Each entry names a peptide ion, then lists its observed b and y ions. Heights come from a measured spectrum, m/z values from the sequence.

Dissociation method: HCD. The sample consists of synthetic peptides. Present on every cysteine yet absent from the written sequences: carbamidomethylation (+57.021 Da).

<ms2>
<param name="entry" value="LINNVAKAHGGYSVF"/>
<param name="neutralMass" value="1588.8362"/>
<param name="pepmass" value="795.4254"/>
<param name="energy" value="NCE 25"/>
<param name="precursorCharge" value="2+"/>
<Mz>166.086 227.175 265.155 341.218 352.187 455.261 481.283 509.793 515.250 538.304 554.330 619.836 625.367 629.293 663.352 682.341 712.886 738.883 766.352 824.499 837.389 961.558 965.484 1036.521 1075.601 1135.589 1238.664 1249.632 1325.696 1363.675</Mz>
<h>60 199 85 129 34 195 22 20 28 59 334 342 54 77 538 549 999 116 143 122 133 241 170 602 44 147 60 82 32 150</h>
<assignment>"y1" "b2" "y2" "b3" "y3" "b4" "b9²⁺" "b10²⁺" "y4" "b11²⁺" "b5" "b12²⁺" "b6" "y6" "b13²⁺" "y13²⁺" "b14²⁺" "y14²⁺" "y7" "b8" "y8" "b9" "y9" "y10" "b11" "y11" "b12" "y12" "b13" "y13"</assignment>
</ms2>

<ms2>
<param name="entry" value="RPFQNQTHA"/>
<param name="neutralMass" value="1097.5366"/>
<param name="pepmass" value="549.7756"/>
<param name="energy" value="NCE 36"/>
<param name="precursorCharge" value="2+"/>
<Mz>227.114 254.161 322.169 328.162 436.722 505.252 529.288 643.331 771.390 872.437 942.443</Mz>
<h>933 209 70 125 66 96 281 410 463 999 116</h>
<assignment>"y2" "b2" "b5²⁺" "y3" "b7²⁺" "b8²⁺" "b4" "b5" "b6" "b7" "y8"</assignment>
</ms2>

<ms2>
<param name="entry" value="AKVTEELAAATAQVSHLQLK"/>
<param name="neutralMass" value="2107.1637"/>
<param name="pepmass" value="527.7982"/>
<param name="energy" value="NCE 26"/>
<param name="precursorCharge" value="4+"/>
<Mz>147.113 200.139 260.197 299.208 319.703 329.674 341.870 363.219 375.552 386.216 388.255 399.231 400.255 421.735 422.910 446.589 457.253 476.782 484.284 492.772 501.340 512.301 527.298 529.298 543.295 562.825 598.343 633.862 638.398 658.341 669.380 725.430 725.922 771.425 790.444 824.499 842.462 913.499 952.557 984.536 1023.595 1124.642</Mz>
<h>52 41 46 14 4 55 4 24 27 76 29 51 16 100 17 34 44 75 17 16 43 254 622 53 6 607 796 999 45 506 653 144 50 356 17 114 223 89 65 16 33 17</h>
<assignment>"y1" "b2" "y2" "b3" "y5²⁺" "b6²⁺" "y9³⁺" "y6²⁺" "y10³⁺" "b7²⁺" "y3" "y11³⁺" "b4" "b8²⁺" "y12³⁺" "y13³⁺" "b9²⁺" "y8²⁺" "y14³⁺" "b10²⁺" "y4" "y9²⁺" "y15³⁺" "b5" "b11²⁺" "y10²⁺" "y11²⁺" "y12²⁺" "y5" "b6" "y13²⁺" "y6" "y14²⁺" "b7" "y15²⁺" "y7" "b8" "b9" "y8" "b10" "y9" "y10"</assignment>
</ms2>

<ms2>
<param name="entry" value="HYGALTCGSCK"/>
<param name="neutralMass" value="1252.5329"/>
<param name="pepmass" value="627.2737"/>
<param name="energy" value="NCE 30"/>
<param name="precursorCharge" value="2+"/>
<Mz>147.113 301.130 307.143 358.151 394.175 429.188 451.197 542.272 558.744 611.228 643.320 712.275 825.359 860.372 896.396 947.404 953.418 1107.435 1116.481</Mz>
<h>72 797 115 36 48 75 107 72 31 139 35 200 120 34 94 93 999 32 536</h>
<assignment>"y1" "b2" "y2" "b3" "y3" "b4" "y4" "b5" "y10²⁺" "y5" "b6" "y6" "y7" "b8" "y8" "b9" "y9" "b10" "y10"</assignment>
</ms2>

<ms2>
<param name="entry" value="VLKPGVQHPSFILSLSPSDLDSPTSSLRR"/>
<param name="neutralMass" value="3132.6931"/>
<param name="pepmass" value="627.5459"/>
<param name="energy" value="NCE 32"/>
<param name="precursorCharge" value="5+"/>
<Mz>175.119 213.160 341.255 408.738 435.256 452.254 477.579 501.961 506.590 509.767 522.303 566.309 568.666 595.838 623.823 652.380 667.339 708.922 715.865 722.456 752.438 759.381 808.980 815.923 852.496 859.439 903.501</Mz>
<h>98 77 35 33 10 532 576 20 80 131 19 316 10 158 242 245 489 121 999 16 137 300 32 48 24 60 47</h>
<assignment>"y1" "b2" "b3" "y7²⁺" "b12³⁺" "y8²⁺" "y13³⁺" "b14³⁺" "y14³⁺" "y9²⁺" "b10²⁺" "y10²⁺" "b16³⁺" "b11²⁺" "y11²⁺" "b12²⁺" "y12²⁺" "b13²⁺" "y13²⁺" "b7" "b14²⁺" "y14²⁺" "b15²⁺" "y15²⁺" "b16²⁺" "y16²⁺" "y8"</assignment>
</ms2>

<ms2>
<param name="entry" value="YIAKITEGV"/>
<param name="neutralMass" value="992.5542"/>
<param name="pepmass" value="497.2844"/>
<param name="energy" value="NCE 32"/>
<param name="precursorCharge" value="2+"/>
<Mz>118.086 175.108 277.155 304.150 348.192 405.198 410.234 415.753 476.287 518.282 589.371 646.377 690.419 717.414 819.461 830.498 876.483</Mz>
<h>219 290 250 50 47 123 5 10 35 83 77 140 33 999 29 116 38</h>
<assignment>"y1" "y2" "b2" "y3" "b3" "y4" "b7²⁺" "y8²⁺" "b4" "y5" "b5" "y6" "b6" "y7" "b7" "y8" "b8"</assignment>
</ms2>